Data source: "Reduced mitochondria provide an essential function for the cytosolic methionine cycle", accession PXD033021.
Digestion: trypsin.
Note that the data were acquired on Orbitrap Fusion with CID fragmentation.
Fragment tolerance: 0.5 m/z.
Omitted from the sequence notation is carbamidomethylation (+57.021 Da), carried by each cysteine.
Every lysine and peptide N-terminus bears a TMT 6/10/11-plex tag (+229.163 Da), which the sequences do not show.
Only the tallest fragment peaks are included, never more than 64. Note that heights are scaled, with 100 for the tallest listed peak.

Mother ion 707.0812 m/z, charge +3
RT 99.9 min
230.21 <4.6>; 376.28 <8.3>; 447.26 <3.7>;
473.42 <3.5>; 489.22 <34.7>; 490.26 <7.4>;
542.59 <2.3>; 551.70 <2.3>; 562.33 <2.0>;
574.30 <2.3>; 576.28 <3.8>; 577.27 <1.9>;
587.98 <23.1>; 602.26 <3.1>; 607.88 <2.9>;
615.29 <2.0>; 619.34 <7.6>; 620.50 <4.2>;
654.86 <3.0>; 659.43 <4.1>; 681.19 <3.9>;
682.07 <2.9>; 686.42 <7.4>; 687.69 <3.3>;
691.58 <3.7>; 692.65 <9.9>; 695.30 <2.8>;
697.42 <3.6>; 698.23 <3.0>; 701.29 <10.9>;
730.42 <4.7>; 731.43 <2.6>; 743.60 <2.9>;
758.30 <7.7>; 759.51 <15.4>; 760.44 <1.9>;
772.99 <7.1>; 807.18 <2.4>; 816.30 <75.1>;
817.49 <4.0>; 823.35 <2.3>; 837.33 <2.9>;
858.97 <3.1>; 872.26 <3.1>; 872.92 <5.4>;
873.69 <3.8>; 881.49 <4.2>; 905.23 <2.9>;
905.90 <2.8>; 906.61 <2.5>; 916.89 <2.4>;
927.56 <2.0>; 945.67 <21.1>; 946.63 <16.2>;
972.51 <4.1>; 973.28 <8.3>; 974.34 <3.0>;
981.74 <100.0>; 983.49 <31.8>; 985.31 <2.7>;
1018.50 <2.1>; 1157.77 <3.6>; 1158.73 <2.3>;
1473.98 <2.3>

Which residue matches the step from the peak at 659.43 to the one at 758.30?
A gap of 98.87 fits valine (V), residue mass 99.07.

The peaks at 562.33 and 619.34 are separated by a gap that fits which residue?
The gap amounts to 57.01; the matching residue is glycine (G) at residue mass 57.02.

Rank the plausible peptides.
GSDLGVFLRPTQGSVK
How sure: near certain, 99%
Other possibilities: none

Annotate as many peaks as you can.
376.28 (y1); 473.42 (y7 2+); 489.22 (b3); 490.26 (b3 M+1); 562.33 (y3); 587.98 (b9 2+); 607.88 (y9 2+); 619.34 (y4); 659.43 (b5); 701.29 (p-H2O 3+); 758.30 (b6); 759.51 (y12 2+); 816.30 (y13 2+); 927.56 (y7-H2O); 945.67 (y7); 946.63 (y7 M+1); 1018.50 (b8)

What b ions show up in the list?
b3, b5, b6, b8 and b9.

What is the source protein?
Tenascin (PAPYR_951, A0ABQ8UT77), residues 1688 to 1703 (shared; other genes: 1).